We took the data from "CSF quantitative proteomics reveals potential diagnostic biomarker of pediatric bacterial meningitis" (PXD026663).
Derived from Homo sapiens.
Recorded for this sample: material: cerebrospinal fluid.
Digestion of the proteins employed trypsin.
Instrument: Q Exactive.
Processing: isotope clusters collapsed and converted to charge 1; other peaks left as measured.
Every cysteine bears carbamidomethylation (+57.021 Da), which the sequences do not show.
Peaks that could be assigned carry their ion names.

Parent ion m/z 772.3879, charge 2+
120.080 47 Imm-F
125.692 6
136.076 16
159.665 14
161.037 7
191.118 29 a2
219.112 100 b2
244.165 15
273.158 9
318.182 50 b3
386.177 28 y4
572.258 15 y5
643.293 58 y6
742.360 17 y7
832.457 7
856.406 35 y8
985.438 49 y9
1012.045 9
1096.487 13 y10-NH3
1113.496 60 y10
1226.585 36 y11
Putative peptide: FAVLQENVAWGN[Ammonia-loss]GR (70%)
Measured neutral mass: 1542.761 Da